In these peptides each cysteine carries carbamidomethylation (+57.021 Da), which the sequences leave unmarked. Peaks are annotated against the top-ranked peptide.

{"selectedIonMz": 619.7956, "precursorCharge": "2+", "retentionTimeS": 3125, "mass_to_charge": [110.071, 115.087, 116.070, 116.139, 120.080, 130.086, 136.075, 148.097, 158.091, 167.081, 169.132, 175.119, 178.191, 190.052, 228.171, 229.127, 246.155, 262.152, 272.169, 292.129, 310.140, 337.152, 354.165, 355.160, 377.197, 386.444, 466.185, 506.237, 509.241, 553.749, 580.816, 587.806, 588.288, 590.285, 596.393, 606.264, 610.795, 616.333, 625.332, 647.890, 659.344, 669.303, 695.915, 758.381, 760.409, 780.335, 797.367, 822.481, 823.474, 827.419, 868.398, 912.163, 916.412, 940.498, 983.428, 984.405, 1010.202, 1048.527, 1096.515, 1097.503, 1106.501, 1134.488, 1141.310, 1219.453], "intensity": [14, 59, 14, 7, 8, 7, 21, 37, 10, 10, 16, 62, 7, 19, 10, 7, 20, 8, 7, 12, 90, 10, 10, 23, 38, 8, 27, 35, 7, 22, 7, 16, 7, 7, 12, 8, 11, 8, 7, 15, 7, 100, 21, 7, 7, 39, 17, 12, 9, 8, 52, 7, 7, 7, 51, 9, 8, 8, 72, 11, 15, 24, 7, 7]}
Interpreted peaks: 115.087 is a1 | 136.075 is imm(Y) | 158.091 is y1-NH3 | 175.119 is y1 | 228.171 is a2 | 229.127 is y2-NH3 | 246.155 is y2 | 292.129 is internal QY | 354.165 is b3-NH3 | 377.197 is y3 | 506.237 is y4 | 610.795 is prec-H2O(2+) | 669.303 is y5 | 780.335 is y6-NH3 | 797.367 is y6 | 868.398 is y7 | 983.428 is y8 | 1096.515 is y9
Best hit: [+28.0313]-NLDAQYEMAR
Estimated confidence: fairly high
Also possible: none
PTMs: dimethylation on the N-terminus
Chemical formula: C52H83N15O18S
Theoretical neutral mass: 1237.5761 Da
Precursor error: +0.4 ppm
Explained intensity: 51%
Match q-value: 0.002
Species: Mus musculus
Stretches of unproven order: none

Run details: Organism of origin: Mus musculus. Digestion was done with trypsin. Acquisition: HCD on LTQ Orbitrap.